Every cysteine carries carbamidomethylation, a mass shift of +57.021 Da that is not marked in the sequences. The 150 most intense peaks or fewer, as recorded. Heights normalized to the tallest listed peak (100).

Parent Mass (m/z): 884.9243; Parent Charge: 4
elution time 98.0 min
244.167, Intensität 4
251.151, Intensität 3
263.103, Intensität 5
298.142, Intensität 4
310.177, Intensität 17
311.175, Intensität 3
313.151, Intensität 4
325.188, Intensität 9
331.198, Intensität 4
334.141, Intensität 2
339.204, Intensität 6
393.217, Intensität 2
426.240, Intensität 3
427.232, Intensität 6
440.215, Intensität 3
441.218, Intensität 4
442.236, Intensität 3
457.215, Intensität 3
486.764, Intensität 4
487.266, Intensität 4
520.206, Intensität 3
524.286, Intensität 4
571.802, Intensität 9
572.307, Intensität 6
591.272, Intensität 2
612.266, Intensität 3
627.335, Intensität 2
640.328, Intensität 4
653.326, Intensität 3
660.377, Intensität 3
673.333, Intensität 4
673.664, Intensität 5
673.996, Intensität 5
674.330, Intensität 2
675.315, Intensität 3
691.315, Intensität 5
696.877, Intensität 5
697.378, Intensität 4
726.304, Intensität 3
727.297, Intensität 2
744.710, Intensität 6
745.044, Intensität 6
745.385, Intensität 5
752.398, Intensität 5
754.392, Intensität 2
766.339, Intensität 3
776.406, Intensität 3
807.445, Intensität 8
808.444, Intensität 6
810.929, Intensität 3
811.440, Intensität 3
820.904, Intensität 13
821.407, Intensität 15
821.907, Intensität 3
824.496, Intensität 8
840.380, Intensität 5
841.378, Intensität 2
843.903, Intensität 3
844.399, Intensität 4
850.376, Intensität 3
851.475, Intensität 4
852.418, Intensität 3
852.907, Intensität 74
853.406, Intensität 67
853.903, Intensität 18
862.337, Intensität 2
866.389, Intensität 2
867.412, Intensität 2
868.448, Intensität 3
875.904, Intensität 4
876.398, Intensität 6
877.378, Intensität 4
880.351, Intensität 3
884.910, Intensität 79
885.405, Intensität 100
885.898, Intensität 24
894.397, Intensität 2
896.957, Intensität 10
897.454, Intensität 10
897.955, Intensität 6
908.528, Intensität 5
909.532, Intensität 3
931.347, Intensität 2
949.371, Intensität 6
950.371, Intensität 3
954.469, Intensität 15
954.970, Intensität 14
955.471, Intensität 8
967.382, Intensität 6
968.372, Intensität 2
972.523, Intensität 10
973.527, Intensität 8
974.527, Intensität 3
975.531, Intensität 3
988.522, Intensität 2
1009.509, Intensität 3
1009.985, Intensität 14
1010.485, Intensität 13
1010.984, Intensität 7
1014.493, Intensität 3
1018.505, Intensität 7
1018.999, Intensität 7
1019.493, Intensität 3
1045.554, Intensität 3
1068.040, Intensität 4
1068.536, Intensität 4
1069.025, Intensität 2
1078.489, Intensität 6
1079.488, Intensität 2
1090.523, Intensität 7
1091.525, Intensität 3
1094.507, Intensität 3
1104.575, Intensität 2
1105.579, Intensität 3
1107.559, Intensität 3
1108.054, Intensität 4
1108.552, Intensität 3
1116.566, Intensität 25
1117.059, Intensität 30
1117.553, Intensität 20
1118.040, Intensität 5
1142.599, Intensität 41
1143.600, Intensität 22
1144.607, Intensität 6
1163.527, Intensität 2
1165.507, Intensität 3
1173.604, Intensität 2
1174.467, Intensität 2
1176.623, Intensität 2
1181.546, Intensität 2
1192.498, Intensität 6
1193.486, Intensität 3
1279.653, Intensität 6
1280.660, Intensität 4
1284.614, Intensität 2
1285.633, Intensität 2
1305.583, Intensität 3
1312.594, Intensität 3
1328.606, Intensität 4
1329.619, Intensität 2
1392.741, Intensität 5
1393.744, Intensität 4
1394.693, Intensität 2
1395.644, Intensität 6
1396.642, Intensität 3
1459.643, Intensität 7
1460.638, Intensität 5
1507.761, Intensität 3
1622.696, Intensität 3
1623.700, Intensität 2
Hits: {"FDAGESSWSPQIPVQN[Deamidated]GDIDLHPGHVVESYVR": 0.99}
Modified residues: deamidation on N16; Elemental formula: C157H230N42O52; Monoisotopic mass: 3535.6644 Da; Precursor mass error: +1.0 ppm; Explained intensity: 39%; Bond coverage: 23 of 31; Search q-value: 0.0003; Precursor neutral mass: 3535.668 Da; Order taken from the database: F1-D2, G4-E5, S6-W8, P10-Q11, S29-R32
Annotated peaks:
- y10, 1142.599
- y20^2+ 13C, 1117.059
- y20^2+, 1116.566
- y10 13C, 1143.600
- y20^2+ 13C2, 1117.553
- y17^2+, 954.469
- y18-NH3^2+, 1009.985
- y17^2+ 13C, 954.970
- y18-NH3^2+ 13C, 1010.485
- y16^2+, 896.957
- y16^2+ 13C, 897.454
- int. PVQ, 325.188
- y10^2+, 571.802
- y17^2+ 13C2, 955.471
- y18^2+, 1018.505
- y18^2+ 13C, 1018.999
- y18-NH3^2+ 13C2, 1010.984
- y20^3+ 13C, 745.044
- int. PQI, 339.204
- y10 13C2, 1144.607
- b11, 1192.498
- y20^3+, 744.710
- b9, 967.382
- b9-H2O, 949.371
- y16^2+ 13C2, 897.955
- y11, 1279.653
- y10^2+ 13C, 572.307
- b2, 263.103
- y12, 1392.741
- y6, 752.398
- y12^2+, 696.877
- y20^3+ 13C2, 745.385
- y4, 524.286
- y11^2+, 640.328
- y19^2+, 1068.040
- y20-H2O^2+ 13C, 1108.054
- y11 13C, 1280.660
- y19^2+ 13C, 1068.536
- int. SPQ, 313.151
- y7, 851.475
- y12^2+ 13C, 697.378
- y12 13C, 1393.744
- y18-H2O^2+, 1009.509
- y18^2+ 13C2, 1019.493
- y14^2+, 810.929
- b12, 1305.583
- int. PVQN[Deamidated], 440.215
- y20-H2O^2+ 13C2, 1108.552
- y9, 1045.554
- int. PVQN[Deamidated]GD, 612.266
- y20-H2O^2+, 1107.559
- b5, 520.206
- y5, 653.326
- b8, 880.351
- b9-H2O 13C, 950.371
- y15^2+, 868.448
- y7^2+, 426.240
- y13, 1507.761
- y13^2+, 754.392
- b8-H2O, 862.337
- y8, 988.522
- b3, 334.141

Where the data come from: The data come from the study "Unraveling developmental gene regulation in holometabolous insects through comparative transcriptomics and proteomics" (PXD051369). Species sampled: Bombyx mori. Sample conditions: material: whole animal; time: pupa, day 3 post-pupation; stage: pupa. Digest: trypsin. Fragmentation by HCD; spectra measured on Orbitrap Exploris 480.